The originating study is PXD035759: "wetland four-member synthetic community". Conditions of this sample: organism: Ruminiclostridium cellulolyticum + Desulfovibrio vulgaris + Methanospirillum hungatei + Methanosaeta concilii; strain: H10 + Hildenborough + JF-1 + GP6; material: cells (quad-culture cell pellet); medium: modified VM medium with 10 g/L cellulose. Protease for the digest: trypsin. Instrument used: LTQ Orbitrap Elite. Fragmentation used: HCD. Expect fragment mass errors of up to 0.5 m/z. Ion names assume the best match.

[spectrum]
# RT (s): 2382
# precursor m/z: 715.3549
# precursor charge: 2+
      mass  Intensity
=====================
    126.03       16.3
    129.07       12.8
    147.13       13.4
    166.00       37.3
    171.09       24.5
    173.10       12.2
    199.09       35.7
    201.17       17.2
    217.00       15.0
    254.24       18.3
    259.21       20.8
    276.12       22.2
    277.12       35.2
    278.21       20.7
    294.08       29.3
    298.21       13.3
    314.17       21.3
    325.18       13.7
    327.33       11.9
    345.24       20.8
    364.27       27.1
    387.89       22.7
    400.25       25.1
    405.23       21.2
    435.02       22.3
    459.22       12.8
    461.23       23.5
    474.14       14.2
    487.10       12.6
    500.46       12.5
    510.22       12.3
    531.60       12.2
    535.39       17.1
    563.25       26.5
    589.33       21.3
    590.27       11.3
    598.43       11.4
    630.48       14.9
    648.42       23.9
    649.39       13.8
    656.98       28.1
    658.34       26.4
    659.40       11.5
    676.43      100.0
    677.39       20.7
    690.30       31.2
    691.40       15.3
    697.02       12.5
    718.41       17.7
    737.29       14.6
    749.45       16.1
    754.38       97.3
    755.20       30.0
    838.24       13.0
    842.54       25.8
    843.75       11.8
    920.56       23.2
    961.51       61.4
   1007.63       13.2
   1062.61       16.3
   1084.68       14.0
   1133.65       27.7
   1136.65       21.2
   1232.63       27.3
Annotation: 166.00 (y1), 294.08 (y2), 510.22 (y4), 754.38 (y6), 400.25 (b4), 563.25 (b5), 676.43 (b6), 920.56 (b8), 1007.63 (b9), 1136.65 (b10), 276.12 (y2-H2O), 277.12 (y2-NH3), 737.29 (y6-NH3), 658.34 (b6-H2O), 259.21 (a3), 535.39 (a5), 648.42 (a6), 677.39 (b6 M+1), 755.20 (y6 M+1)
Rank 1: KASIYIPFSEQM(ox)
Assignment confidence: very high, 99%
Formula: C65H100N14O20S | Calculated mass: 1428.6959 Da | Share of listed intensity explained: 41% | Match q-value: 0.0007 | Organism: Ruminiclostridium cellulolyticum